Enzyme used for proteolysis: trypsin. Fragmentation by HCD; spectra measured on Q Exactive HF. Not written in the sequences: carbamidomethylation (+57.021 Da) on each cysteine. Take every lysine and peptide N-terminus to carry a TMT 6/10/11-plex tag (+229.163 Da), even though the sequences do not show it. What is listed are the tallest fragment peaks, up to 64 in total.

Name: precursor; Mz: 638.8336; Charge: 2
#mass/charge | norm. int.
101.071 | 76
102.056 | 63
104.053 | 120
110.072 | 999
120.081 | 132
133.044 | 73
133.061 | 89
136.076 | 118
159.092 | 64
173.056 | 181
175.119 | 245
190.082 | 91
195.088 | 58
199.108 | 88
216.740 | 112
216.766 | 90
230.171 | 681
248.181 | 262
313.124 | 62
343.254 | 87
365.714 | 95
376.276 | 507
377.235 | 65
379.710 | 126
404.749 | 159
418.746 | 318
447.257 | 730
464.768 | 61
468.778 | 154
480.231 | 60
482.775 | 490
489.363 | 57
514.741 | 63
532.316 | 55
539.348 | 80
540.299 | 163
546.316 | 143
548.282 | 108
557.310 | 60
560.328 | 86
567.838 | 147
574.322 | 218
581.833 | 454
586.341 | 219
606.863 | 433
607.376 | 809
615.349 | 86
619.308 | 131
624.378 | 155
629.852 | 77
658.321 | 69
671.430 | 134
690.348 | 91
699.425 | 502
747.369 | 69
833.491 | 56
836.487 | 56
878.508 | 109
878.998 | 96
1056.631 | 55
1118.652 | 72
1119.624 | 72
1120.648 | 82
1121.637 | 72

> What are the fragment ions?
immonium E at 102.056, immonium M at 104.053, immonium H at 110.072, immonium Y at 136.076, cleaved tag at 230.171, y2 at 313.124, b1 at 343.254, b5 2+ at 418.746, b6 2+ at 447.257, b7 2+ at 482.775, b3 at 586.341, a4 at 671.430, b4 at 699.425, b5 at 836.487

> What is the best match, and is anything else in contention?
1. LENLHGAMY | strong

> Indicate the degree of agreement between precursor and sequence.
Using the theoretical m/z of 638.8315, one obtains an error of +3.3 ppm.

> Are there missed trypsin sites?
None were missed.